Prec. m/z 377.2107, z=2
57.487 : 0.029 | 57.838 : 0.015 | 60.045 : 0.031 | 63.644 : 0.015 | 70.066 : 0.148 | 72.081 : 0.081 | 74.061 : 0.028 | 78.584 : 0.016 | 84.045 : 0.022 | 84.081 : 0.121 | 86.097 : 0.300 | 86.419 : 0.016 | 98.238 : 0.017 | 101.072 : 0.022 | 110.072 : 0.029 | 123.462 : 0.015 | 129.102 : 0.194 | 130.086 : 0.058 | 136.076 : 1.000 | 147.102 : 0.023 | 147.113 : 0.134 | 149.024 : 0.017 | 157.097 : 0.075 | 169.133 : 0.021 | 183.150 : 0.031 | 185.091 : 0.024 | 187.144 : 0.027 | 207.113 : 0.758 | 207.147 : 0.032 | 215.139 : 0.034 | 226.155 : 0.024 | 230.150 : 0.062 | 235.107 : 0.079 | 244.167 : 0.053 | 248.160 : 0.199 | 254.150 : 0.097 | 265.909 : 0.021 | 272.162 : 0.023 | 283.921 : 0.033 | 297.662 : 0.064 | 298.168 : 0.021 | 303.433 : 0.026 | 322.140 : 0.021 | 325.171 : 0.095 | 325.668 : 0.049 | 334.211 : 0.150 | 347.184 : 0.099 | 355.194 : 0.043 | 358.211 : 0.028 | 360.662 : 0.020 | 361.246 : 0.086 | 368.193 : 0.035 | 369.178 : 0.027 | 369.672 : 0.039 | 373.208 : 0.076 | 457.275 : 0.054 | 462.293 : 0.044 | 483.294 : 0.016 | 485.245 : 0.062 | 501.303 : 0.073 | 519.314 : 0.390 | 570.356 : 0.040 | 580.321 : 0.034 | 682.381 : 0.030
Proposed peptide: AYGTLTK (0.99)
Precursor error: -0.0 ppm | Matched intensity: 69% | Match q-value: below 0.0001 | Order taken from the database: none
Identified fragments: 136.076 imm Y | 207.113 a2 | 519.314 y5 | 86.097 imm L/I | 248.160 y2 | 129.102 y1-H2O | 147.113 y1 | 84.081 imm K-NH3 | 254.150 GTL-H2O internal | 361.246 y3 | 235.107 b2 | 373.208 GTLT internal | 501.303 y5-H2O | 230.150 y2-H2O | 130.086 y1-NH3 | 462.293 y4 | 215.139 TL internal | 682.381 y6 | 74.061 imm T | 187.144 TL-CO internal | 272.162 GTL internal | 322.140 YGT internal

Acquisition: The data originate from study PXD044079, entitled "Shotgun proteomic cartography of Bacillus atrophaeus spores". Species: Bacillus atrophaeus ATCC 9372. Digestion: trypsin. The mass spectrometer used for acquisition was Q Exactive HF.